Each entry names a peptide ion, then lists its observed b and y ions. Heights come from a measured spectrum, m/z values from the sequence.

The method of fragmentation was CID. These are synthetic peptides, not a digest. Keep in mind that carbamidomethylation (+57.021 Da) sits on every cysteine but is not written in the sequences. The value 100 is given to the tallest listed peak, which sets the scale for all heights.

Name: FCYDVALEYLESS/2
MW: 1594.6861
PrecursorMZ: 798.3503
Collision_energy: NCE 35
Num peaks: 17
308.106 5 b_2+
322.124 3 y_3+
435.209 7 y_4+
471.170 5 b_3+
586.197 8 b_4+
598.272 72 y_5+
685.265 100 b_5+
727.314 57 y_6+
756.302 32 b_6+
840.399 21 y_7+
869.386 34 b_7+
911.436 28 y_8+
998.429 78 b_8+
1125.531 6 y_10+
1161.492 22 b_9+
1274.576 25 b_10+
1403.619 15 b_11+

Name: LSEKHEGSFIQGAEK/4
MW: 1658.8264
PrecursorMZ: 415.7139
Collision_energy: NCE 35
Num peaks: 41
138.581 1 y_2++
147.113 1 y_1+
174.100 1 y_3++
199.111 1 b_5+++
201.123 2 b_2+
202.611 2 y_4++
242.126 1 b_6+++
261.133 1 b_7+++
266.640 14 y_5++
276.155 2 y_2+
290.143 1 b_8+++
298.164 1 b_5++
323.182 1 y_6++
330.166 3 b_3+
339.166 1 b_9+++
347.193 4 y_3+
376.861 8 b_10+++
391.196 1 b_7++
401.532 2 y_11+++
404.214 99 y_4+
438.554 5 b_12+++
440.232 1 y_8++
444.230 1 y_12+++
458.261 1 b_4+
462.233 3 b_13+++
468.743 1 y_9++
487.244 1 y_13+++
505.248 1 b_14+++
508.246 100 b_9++
516.255 7 y_14+++
532.273 29 y_5+
533.264 7 y_10++
564.788 73 b_10++
595.320 1 b_5+
628.817 8 b_11++
645.357 1 y_6+
657.328 2 b_12++
692.846 1 b_13++
724.362 1 b_6+
730.362 1 y_13++
1015.484 1 b_9+

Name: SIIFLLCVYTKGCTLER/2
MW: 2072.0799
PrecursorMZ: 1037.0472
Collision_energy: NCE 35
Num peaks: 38
304.162 1 y_2+
314.207 5 b_3+
417.246 5 y_3+
461.276 13 b_4+
518.293 6 y_4+
564.279 2 y_9++
574.360 13 b_5+
678.324 13 y_5+
687.444 10 b_6+
693.829 7 y_11++
698.389 4 b_12++
735.345 85 y_6+
750.371 23 y_12++
778.404 6 b_13++
806.913 17 y_13++
847.475 12 b_7+
863.440 44 y_7+
880.447 43 y_14++
885.470 23 b_15++
936.989 47 y_15++
946.543 26 b_8+
964.488 62 y_8+
993.531 57 y_16++
1109.606 15 b_9+
1127.551 100 y_9+
1210.654 8 b_10+
1226.620 44 y_10+
1338.749 5 b_11+
1386.650 99 y_11+
1395.771 5 b_12+
1499.734 45 y_12+
1555.801 5 b_13+
1612.819 13 y_13+
1656.849 2 b_14+
1759.887 9 y_14+
1769.933 4 b_15+
1872.971 2 y_15+
1898.975 9 b_16+

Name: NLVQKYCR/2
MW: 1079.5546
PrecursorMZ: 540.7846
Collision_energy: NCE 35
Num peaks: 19
175.119 3 y_1+
228.134 28 b_2+
292.182 2 b_5++
313.658 1 y_4++
327.203 38 b_3+
335.150 11 y_2+
377.687 3 y_5++
427.221 52 y_6++
453.729 1 b_7++
455.261 4 b_4+
483.763 17 y_7++
498.213 46 y_3+
583.356 2 b_5+
626.308 42 y_4+
746.420 4 b_6+
754.366 100 y_5+
853.435 55 y_6+
906.450 3 b_7+
966.519 1 y_7+

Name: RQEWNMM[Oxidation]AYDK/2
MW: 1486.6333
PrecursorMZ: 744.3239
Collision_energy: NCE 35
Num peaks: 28
262.140 45 y_2+
285.167 8 b_2+
322.141 2 y_5++
387.662 6 y_6++
414.210 51 b_3+
423.190 14 b_6++
425.203 40 y_3+
444.683 1 y_7++
496.240 32 y_4+
532.226 15 b_8++
537.723 3 y_8++
600.289 22 b_4+
602.244 1 y_9++
613.758 15 b_9++
643.276 14 y_5+
666.273 3 y_10++
671.271 46 b_10++
714.332 68 b_5+
774.316 12 y_6+
845.372 30 b_6+
888.359 10 y_7+
992.408 44 b_7+
1063.445 84 b_8+
1074.438 22 y_8+
1203.481 8 y_9+
1226.508 86 b_9+
1331.539 12 y_10+
1341.535 100 b_10+

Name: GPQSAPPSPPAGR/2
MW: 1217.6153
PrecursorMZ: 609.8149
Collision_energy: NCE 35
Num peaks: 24
175.119 1 y_1+
232.140 1 y_2+
283.140 2 b_3+
292.661 1 y_6++
303.178 1 y_3+
341.188 1 y_7++
370.172 1 b_4+
389.714 2 y_8++
400.230 1 y_4+
425.233 2 y_9++
441.209 25 b_5+
497.283 10 y_5+
538.262 2 b_6+
581.304 2 y_12++
635.315 1 b_7+
681.368 4 y_7+
722.347 5 b_8+
778.421 100 y_8+
819.400 1 b_9+
849.458 3 y_9+
916.452 1 b_10+
936.490 6 y_10+
1044.511 1 b_12+
1064.548 1 y_11+

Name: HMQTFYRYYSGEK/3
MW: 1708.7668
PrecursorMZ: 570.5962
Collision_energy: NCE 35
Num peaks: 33
167.092 1 y_3++
199.086 2 b_3++
269.107 19 b_2+
276.155 4 y_2+
292.140 1 y_5++
333.177 2 y_3+
373.671 2 y_6++
397.165 4 b_3+
404.676 1 b_6++
420.209 5 y_4+
482.727 4 b_7++
498.213 5 b_4+
533.254 4 y_8++
564.258 16 b_8++
583.272 3 y_5+
606.788 5 y_9++
645.281 8 b_5+
645.790 8 b_9++
657.312 14 y_10++
689.306 11 b_10++
717.817 16 b_11++
721.341 70 y_11++
746.336 7 y_6+
782.338 58 b_12++
786.861 100 y_12++
808.345 2 b_6+
902.437 1 y_7+
964.446 1 b_7+
1065.500 1 y_8+
1127.509 1 b_8+
1212.568 1 y_9+
1290.572 1 b_9+
1313.616 2 y_10+